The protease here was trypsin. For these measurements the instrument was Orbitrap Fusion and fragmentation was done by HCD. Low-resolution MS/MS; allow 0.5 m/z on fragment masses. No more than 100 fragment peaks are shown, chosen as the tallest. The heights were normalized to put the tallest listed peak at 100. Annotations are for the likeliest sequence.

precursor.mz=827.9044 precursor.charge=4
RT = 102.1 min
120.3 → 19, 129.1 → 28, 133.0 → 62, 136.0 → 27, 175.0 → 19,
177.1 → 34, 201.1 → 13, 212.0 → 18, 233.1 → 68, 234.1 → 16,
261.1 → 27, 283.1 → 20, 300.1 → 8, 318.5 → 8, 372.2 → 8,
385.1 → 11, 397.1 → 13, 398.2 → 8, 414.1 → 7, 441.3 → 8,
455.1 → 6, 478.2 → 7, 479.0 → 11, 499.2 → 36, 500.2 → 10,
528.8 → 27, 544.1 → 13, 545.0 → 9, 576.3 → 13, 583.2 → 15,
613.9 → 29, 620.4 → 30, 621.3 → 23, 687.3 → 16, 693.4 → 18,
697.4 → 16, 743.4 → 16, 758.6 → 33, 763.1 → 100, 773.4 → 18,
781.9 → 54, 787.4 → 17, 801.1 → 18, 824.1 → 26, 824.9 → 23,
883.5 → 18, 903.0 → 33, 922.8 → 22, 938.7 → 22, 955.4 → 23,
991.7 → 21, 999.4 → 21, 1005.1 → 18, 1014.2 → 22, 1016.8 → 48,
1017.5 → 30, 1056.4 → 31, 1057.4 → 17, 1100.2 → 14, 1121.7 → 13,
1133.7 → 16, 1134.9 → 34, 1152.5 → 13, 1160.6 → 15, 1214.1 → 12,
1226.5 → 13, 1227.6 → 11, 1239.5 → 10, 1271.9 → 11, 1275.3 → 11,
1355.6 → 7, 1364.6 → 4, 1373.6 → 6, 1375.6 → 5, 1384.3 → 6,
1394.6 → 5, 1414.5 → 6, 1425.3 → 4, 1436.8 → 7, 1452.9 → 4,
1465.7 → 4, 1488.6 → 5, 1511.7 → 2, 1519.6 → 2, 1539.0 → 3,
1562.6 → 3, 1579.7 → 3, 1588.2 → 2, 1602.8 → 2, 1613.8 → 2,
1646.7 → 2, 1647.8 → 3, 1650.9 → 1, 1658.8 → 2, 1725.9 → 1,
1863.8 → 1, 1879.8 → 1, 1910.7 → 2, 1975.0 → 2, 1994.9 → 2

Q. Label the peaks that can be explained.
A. 233.1: a2, 1016.8: y25 3+, 499.2: y4, 903.0: b14-H2O 2+, 1056.4: y9, 613.9: y11 2+, 261.1: b2, 136.0: immonium Y, 528.8: y9 2+ or y14-H2O 3+, 955.4: y8, 922.8: y22 3+, 175.0: y1, 693.4: y6, 1057.4: y9 iso1, 687.3: y12 2+, 1152.5: y10-NH3 or y19 2+, 1226.5: y11, 1227.6: y11 iso1, 385.1: y3-NH3, 500.2: y4 iso1, 318.5: y5 2+, 1355.6: y12-H2O, 478.2: y8 2+, 1373.6: y12, 455.1: b4-NH3

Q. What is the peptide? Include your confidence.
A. LFPNANWYERETWDLFGITFDGHPNLR
Estimated confidence: 0.99
Other candidates: none

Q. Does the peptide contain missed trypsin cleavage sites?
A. The enzyme failed to cut after R10, giving a count of 1.

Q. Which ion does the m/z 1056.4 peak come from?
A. That peak, m/z 1056.4, is y9: the last 9 residues (TFDGHPNLR), charge 1+.

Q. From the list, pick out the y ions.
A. y1, y4, y5, y6, y8, y9, y11, y12, y22 and y25.

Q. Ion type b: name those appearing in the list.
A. b2.